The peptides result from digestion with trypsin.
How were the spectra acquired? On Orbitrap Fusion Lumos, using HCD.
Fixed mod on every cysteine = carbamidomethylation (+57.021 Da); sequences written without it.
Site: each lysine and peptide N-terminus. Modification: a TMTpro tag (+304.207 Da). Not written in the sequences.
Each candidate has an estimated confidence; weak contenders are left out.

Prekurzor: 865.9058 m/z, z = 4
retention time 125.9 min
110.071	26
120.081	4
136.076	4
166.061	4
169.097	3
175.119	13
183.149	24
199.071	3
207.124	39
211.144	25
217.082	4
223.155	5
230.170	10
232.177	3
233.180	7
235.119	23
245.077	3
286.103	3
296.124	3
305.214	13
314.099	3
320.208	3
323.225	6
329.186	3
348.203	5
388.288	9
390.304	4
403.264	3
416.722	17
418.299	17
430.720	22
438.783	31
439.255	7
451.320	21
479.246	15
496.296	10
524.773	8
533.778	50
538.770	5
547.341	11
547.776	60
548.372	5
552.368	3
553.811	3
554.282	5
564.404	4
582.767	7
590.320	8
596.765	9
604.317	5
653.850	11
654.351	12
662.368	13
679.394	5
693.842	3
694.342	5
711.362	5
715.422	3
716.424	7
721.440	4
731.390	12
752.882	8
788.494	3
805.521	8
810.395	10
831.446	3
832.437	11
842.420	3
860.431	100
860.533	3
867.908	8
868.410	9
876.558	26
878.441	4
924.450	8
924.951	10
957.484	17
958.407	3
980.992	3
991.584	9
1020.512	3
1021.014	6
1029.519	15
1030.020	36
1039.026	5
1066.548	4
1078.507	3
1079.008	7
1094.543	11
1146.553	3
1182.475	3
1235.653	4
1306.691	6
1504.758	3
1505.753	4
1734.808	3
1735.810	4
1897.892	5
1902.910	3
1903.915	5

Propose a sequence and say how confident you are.
IEDS[Phospho]EPHIPLIDDT[Phospho]DAEDDAPTKR
Conf.: 99%
Not ruled out: -

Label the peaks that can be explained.
175.119 is y1+; 805.521 is y4+; 403.264 is y4++; 876.558 is y5+; 438.783 is y5++; 991.584 is y6+; 496.296 is y6++; 553.811 is y7++; 1235.653 is y8+; 1306.691 is y9+; 653.850 is y9++; 711.362 is y10++; 1078.507 is y16++; 418.299 is b1+; 547.341 is b2+; 662.368 is b3+; 958.407 is b5+; 596.765 is b7++; 788.494 is y4-NH3+; 1504.758 is y11-H3PO4+; 752.882 is y11-H3PO4++; 810.395 is y12-H3PO4++; 1734.808 is y13-H3PO4+; 867.908 is y13-H3PO4++; 924.450 is y14-H3PO4++; 980.992 is y15-H3PO4++; 1029.519 is y16-H3PO4++; 731.390 is b4-H3PO4+; 860.431 is b5-H3PO4+; 957.484 is b6-H3PO4+; 1094.543 is b7-H3PO4+; 547.776 is b7-H3PO4++; 604.317 is b8-H3PO4++; 390.304 is a1+; 169.097 is int. AP; 183.149 is int. IP-CO; 207.124 is int. PH-CO; 211.144 is int. IP; 217.082 is int. ED-CO; 235.119 is int. PH; 245.077 is int. ED; 348.203 is int. PHI; 439.255 is int. PLID; 554.282 is int. PLIDD; 110.071 is imm(H); 305.214 is cleaved tag; 654.351 is y9++ iso1; 868.410 is y13-H3PO4++ iso1; 924.951 is y14-H3PO4++ iso1; 1030.020 is y16-H3PO4++ iso1; 1079.008 is y16++ iso1; 1505.753 is y11-H3PO4+ iso1; 1735.810 is y13-H3PO4+ iso1

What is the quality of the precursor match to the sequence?
The calculated m/z is 865.9068, so the error is -1.2 ppm.

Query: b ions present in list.
b1, b2, b3, b5 and b7.

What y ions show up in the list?
y1, y4, y5, y6, y7, y8, y9, y10 and y16.

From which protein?
Plasma membrane calcium-transporting ATPase 1 (ATP2B1, P20020), residues 1152 to 1175.